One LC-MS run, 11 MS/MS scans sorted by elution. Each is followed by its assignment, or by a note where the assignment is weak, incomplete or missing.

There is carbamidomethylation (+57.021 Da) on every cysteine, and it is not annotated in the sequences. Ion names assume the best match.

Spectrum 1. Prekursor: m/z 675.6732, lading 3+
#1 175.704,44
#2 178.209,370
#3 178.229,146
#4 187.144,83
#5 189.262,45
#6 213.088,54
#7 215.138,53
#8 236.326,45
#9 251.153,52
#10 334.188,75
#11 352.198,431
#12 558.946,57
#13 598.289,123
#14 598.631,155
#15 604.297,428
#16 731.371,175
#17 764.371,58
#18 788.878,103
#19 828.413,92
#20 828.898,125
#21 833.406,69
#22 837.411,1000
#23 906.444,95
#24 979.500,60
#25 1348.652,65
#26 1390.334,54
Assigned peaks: 837.411 (y13^2+) | 352.198 (b3) | 604.297 (y14^3+) | 731.371 (y11^2+) | 828.898 (y13-17^2+) | 788.878 (y12^2+) | 828.413 (y13-18^2+) | 187.144 (a2) | 334.188 (b3-18) | 1348.652 (y10) | 213.088 (internal PD) | 215.138 (b2) | 251.153 (internal LH)
Call: TLHPDLGTDK[GG]DKEQWK
Match confidence: 0.60
Could also be: TLHPDLGTDKDK[GG]EQWK (prob. 0.25); other (prob. 0.15)
The peaks do not settle the modification site.

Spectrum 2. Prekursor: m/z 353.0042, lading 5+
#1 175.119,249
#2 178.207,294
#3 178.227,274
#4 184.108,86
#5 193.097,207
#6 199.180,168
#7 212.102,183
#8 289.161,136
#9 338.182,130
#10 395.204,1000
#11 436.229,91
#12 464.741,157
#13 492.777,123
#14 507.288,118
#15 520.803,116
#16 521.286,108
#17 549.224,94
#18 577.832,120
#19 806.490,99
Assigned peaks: 395.204 (y3) | 175.119 (y1) | 212.102 (internal PN) | 199.180 (a2) | 338.182 (y2) | 520.803 (b8^2+) | 806.490 (b6) | 184.108 (internal PN-28)
Call: ILK[GG]SLHHPNIVGYR
Match confidence: 0.90
Could also be: -
PTMs: a diglycine remnant of ubiquitin on K3; Formula: C80H129N25O20; Error: +0.0 ppm; Explained intensity: 54%; Order not shown by the fragments: I1-H6, H7-P8, N9-V11

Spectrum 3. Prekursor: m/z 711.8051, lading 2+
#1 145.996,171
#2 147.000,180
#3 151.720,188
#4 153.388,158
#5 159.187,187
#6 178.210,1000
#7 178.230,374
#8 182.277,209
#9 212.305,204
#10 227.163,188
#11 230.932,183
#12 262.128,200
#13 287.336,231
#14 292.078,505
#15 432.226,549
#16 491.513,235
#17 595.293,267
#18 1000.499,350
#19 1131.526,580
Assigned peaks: 1131.526 (y8) | 432.226 (y4) | 292.078 (b2) | 1000.499 (y7) | 595.293 (y5)
Call: MCMYK[GG]YPGMK
Match confidence: 0.90
Could also be: -
PTMs: a diglycine remnant of ubiquitin on K5; Formula: C61H95N15O16S4; Error: -0.5 ppm; Explained intensity: 38%; Order not shown by the fragments: M1-C2, Y4-K5, P7-K10

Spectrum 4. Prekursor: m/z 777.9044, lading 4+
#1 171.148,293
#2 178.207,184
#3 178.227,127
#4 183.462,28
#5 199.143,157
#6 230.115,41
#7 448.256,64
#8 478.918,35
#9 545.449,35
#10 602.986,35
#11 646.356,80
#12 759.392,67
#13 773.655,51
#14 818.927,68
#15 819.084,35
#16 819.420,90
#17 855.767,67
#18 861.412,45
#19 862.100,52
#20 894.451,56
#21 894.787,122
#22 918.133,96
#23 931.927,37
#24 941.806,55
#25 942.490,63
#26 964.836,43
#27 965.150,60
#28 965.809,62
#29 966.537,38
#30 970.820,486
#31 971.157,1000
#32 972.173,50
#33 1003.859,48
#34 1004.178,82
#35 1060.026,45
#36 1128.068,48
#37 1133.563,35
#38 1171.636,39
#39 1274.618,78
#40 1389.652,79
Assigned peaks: 971.157 (y27^3+ isotope) | 970.820 (y27^3+) | 171.148 (a2) | 199.143 (b2) | 894.787 (y24^3+ isotope) | 918.133 (y25^3+) | 646.356 (y6) | 1389.652 (y13) | 1274.618 (y12) | 759.392 (y14^2+) | 448.256 (y4) | 894.451 (y24^3+) | 941.806 (y26^3+) | 773.655 (p-17^4+) | 1128.068 (y20^2+) | 1003.859 (y28^3+) | 230.115 (internal SAA) | 966.537 (b18^2+)
Call: VVSAAVQAQHSATK[GG]VKDPTEEATPTPFGK
Match confidence: 0.45
Could also be: VVSAAVQAQHSATKVK[GG]DPTEEATPTPFGK (prob. 0.45)
The peaks do not settle the modification site.

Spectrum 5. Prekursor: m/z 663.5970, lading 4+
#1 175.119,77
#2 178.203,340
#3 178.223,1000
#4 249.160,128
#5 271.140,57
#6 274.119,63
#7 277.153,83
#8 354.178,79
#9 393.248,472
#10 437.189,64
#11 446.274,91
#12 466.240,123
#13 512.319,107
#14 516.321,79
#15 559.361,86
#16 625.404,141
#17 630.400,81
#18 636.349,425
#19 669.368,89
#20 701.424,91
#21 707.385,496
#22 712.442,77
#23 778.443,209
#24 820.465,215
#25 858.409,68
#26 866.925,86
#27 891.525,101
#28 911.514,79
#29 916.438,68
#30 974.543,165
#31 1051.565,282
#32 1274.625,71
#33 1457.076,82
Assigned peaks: 707.385 (y6) | 636.349 (y5) | 820.465 (y7) | 625.404 (b5) | 466.240 (y3) | 512.319 (b4) | 866.925 (b15^2+) | 175.119 (y1) | 712.442 (b6) | 1274.625 (b12) | 858.409 (b15-17^2+)
Call: RILELSGSSSEDSEK[GG]VIAGLYQR
Match confidence: 0.90
Could also be: -
PTMs: a diglycine remnant of ubiquitin on K15; Formula: C112H187N33O41; Error: +1.0 ppm; Explained intensity: 33%; Order not shown by the fragments: R1-E4, G7-D12, S13-K15, G19-L20, Y21-Q22
Likely also present: LYCIYVAIGQK (2+), giving 277.153 (b2) | 437.189 (b3) | 778.443 (y7) | 891.525 (y8) | 1051.565 (y9)

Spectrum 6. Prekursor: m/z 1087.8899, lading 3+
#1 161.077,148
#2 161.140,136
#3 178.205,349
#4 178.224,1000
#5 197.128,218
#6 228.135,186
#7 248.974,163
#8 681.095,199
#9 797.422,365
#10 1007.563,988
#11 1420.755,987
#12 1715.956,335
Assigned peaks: 1007.563 (y9) | 1420.755 (y13) | 797.422 (y7) | 1715.956 (y16) | 197.128 (internal VP) | 228.135 (b2)
Call: VQEQMANCPK[GG]FVPVVPTSQPIPSNIPNR
Match confidence: 0.60
Could also be: other (prob. 0.40)

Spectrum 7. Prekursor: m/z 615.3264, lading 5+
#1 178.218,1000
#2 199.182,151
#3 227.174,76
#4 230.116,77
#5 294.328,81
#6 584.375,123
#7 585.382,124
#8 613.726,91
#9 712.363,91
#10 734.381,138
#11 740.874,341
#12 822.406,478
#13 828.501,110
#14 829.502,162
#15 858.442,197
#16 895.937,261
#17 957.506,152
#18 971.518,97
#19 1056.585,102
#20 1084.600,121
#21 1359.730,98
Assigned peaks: 822.406 (y13^2+) | 740.874 (y12^2+) | 895.937 (y14^2+) | 199.182 (a2) | 1084.600 (b10) | 712.363 (y11^2+) | 227.174 (b2)
Call: IISSDRDLLAVVFYGTEK[GG]DKNSVNFK
Match confidence: 0.30
Could also be: IISSDRDLLAVVFYGTEKDK[GG]NSVNFK (prob. 0.30); other (prob. 0.40)
The peaks do not settle the modification site.

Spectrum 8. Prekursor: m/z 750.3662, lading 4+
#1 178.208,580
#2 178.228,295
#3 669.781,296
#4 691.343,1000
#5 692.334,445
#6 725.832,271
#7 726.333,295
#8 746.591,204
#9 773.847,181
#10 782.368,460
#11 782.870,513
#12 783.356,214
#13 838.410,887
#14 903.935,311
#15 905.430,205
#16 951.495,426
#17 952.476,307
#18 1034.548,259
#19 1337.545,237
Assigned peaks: 691.343 (y6) | 838.410 (y7) | 782.870 (b13^2+ isotope) | 782.368 (b13^2+) | 951.495 (y8) | 1337.545 (b11) | 773.847 (b13-17^2+)
Call: DAGHK[GG]CPVDNEILLENQLFPDNFAK
Match confidence: 0.90
Could also be: -
PTMs: a diglycine remnant of ubiquitin on K5; Formula: C131H200N36O43S; Error: +2.2 ppm; Explained intensity: 50%; Order not shown by the fragments: D1-E11, L14-Q17, P20-K25

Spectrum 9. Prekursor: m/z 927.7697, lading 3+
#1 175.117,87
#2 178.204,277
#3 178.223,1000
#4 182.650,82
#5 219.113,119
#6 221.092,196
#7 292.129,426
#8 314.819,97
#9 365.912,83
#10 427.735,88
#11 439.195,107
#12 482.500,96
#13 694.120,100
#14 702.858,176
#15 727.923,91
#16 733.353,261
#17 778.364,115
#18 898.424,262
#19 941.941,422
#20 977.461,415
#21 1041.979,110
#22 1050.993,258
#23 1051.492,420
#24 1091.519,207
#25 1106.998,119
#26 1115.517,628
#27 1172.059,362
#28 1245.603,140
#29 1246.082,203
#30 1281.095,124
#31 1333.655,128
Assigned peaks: 1115.517 (y18^2+) | 292.129 (b3) | 941.941 (y15^2+) | 1051.492 (y17^2+ isotope) | 977.461 (y16^2+) | 1172.059 (y19^2+) | 898.424 (y14^2+) | 1050.993 (y17^2+) | 1091.519 (y9) | 221.092 (b2) | 702.858 (y11^2+) | 1245.603 (y20^2+) | 1333.655 (y10) | 1281.095 (y21^2+) | 219.113 (internal AF) | 1106.998 (y18-17^2+) | 778.364 (y6) | 1041.979 (y17-18^2+) | 439.195 (b4) | 175.117 (y1)
Call: GYAFIEFASFEDAK[GG]EALNSCNKR
Match confidence: 0.98
Could also be: -
PTMs: a diglycine remnant of ubiquitin on K14; Formula: C122H181N33O40S; Error: +0.3 ppm; Explained intensity: 67%; Order not shown by the fragments: G1-Y2, F10-D12, E15-L17, N18-K22

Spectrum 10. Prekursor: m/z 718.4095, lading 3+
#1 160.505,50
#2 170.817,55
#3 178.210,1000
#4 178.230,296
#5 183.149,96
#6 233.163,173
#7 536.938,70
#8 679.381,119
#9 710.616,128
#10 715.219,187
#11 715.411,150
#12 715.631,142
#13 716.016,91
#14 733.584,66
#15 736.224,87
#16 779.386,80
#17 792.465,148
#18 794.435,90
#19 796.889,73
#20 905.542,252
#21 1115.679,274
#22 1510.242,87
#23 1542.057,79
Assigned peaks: 1115.679 (y10) | 905.542 (y8) | 233.163 (a2) | 792.465 (y7) | 679.381 (y6) | 794.435 (b5)
Call: LFQK[GG]YPFPILINSAFLK
Match confidence: 0.90
Could also be: -
PTMs: a diglycine remnant of ubiquitin on K4; Formula: C107H161N23O24; Error: -0.8 ppm; Explained intensity: 28%; Order not shown by the fragments: L1-Y5, P6-F7, P8-I9, N12-K17

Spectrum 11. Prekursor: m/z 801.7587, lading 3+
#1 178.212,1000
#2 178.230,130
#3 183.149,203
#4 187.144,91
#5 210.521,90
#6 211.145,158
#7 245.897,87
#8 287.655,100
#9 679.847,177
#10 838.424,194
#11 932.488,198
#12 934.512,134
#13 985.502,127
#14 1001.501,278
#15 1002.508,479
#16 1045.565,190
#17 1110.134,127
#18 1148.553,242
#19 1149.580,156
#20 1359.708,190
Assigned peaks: 1001.501 (y9) | 1148.553 (y10) | 932.488 (b7) | 838.424 (y8) | 1045.565 (b8) | 679.847 (y12^2+)
Call: K[GG]QLDYLGIPLFYGSGLTEFK
Match confidence: 0.90
Could also be: -
PTMs: a diglycine remnant of ubiquitin on K1; Formula: C114H171N25O32; Error: +0.9 ppm; Explained intensity: 29%; Order not shown by the fragments: K1-G7, P9-L10, G13-K20

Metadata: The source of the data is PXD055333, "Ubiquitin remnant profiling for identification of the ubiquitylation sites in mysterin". Source species: Homo sapiens. The sample: strain: HEK293T; material: cells; genotype: mysterin RING finger mutant (H4014N) overexpression; extract: K-ε-GG ubiquitin remnant peptide enrichment. Enzymatic digestion was performed using trypsin. Mass spectrometer Orbitrap Fusion Lumos, fragmentation HCD.